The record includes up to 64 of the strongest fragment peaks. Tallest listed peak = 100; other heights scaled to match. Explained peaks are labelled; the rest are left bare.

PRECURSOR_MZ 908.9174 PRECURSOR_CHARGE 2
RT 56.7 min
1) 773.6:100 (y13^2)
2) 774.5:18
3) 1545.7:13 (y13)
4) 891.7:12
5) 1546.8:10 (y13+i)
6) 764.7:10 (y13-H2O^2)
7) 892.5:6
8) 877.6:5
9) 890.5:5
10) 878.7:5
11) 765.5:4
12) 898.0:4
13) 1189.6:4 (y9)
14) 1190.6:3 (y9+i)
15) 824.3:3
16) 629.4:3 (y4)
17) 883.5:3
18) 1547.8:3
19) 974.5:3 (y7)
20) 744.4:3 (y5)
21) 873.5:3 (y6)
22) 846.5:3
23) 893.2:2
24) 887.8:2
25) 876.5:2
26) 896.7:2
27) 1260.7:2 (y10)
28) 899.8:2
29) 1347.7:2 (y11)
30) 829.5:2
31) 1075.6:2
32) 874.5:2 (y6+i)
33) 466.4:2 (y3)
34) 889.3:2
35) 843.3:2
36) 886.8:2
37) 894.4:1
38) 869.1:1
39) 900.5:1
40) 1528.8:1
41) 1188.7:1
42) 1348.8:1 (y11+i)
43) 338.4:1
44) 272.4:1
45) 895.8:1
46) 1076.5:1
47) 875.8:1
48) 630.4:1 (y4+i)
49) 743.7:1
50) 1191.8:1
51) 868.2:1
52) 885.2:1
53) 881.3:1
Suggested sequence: (+57.02)-LTPTSANTTEDYQYR
Est. probability: 85%
PTMs: carbamidomethylation on the N-terminus
Molecular formula: C77H117N21O30
Mass error: -4.0 ppm
Measured neutral mass: 1815.820 Da
Stretches of unproven order: L1-T2, P3-T4, N7-T8, Q13-R15

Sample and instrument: The biological source of the sample is Magallana gigas. The sample: material: gill mitochondria; extract: phosphoprotein-enriched mitochondrial proteins. Protein cleavage by trypsin. Fragmentation type: CID. The fragment scans are low resolution (about ±0.5 m/z).